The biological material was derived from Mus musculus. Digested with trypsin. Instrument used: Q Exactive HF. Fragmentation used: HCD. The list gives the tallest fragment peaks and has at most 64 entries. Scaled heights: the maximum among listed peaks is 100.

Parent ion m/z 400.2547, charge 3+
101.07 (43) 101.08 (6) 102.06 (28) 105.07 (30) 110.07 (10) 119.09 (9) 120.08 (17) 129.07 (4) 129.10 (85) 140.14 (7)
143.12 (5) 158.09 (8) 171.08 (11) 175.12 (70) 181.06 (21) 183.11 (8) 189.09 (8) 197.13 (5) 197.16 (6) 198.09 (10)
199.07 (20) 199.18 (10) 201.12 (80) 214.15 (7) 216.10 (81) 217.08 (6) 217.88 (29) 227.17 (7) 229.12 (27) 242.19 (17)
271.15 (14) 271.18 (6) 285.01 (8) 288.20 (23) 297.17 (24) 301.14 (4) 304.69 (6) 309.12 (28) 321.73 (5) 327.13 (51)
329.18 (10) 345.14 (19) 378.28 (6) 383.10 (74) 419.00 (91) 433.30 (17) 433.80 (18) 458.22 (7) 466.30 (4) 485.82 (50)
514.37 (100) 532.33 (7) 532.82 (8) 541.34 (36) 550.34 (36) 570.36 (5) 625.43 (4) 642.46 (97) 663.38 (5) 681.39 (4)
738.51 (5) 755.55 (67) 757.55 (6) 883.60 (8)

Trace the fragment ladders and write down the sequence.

Since the precursor at m/z 400.2547 has charge 3+, its neutral mass is 1197.742 Da.

y series, read from the C-terminus, starting from water plus a proton (19.018):
y1 175.12: +156.10 = R
y2 288.20: +113.08 = L/I
y4 514.37: +226.17 = perhaps L/I + L/I
y5 642.46: +128.09 = K
y6 755.55: +113.09 = L/I
y7 883.60: +128.05 = Q
Interval from the last y ion to the full peptide (MH+): 315.15 = residues left unassigned

Partial sequence: [gap 315.15]QLK[gap 226.17]LR. Mass does not tell L from I, so L stands for either.

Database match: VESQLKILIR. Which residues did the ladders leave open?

- VES: calculated 315.143, observed 315.15
- IL: calculated 226.168, observed 226.17
The whole peptide comes to 1197.745 Da, against 1197.742 measured.

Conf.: 99%
Annotation:
175.12	y1
288.20	y2
514.37	y4
642.46	y5
321.73	y5²⁺
755.55	y6
378.28	y6²⁺
883.60	y7
485.82	y8²⁺
550.34	y9²⁺
229.12	b2
158.09	y1-NH3
433.80	y7-NH3²⁺
541.34	y9-H2O²⁺
201.12	a2
189.09	internal-ES-CO
198.09	internal-SQ-H2O
199.07	internal-ES-H2O
199.18	internal-IL-CO
216.10	internal-SQ
217.08	internal-ES
227.17	internal-IL
242.19	internal-LK
327.13	internal-ESQ-H2O
329.18	internal-SQL
345.14	internal-ESQ
458.22	internal-ESQL
101.07	imm Q
102.06	imm E